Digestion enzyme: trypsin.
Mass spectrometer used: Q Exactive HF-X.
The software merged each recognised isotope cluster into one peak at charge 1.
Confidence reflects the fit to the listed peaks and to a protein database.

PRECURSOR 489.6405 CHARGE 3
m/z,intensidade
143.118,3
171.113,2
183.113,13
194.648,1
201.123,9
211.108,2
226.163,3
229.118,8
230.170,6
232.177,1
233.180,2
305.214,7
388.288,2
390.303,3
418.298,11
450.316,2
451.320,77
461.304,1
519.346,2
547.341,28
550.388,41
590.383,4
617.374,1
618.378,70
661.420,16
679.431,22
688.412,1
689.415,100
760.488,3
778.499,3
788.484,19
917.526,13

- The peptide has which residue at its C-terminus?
  Lysine, symbol K.

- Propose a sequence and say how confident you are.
  - (tmtpro)-LEAAVEVK(tmtpro): very strong, 99%

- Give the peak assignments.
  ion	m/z
b4	689.415
y1	451.320
b3	618.378
y2	550.388
b2	547.341
y3	679.431
b5	788.484
y3-H2O	661.420
b6	917.526
b1	418.298
int(VE-CO)	201.123
int(VE)	229.118
whole tag	305.214
a3	590.383
a1	390.303
int(AV-CO)	143.118
y1++	226.163
y4-H2O	760.488
y4	778.499
int(VE-H2O)	211.108
int(AV)	171.113
a2	519.346

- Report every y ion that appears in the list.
  y1, y2, y3 and y4.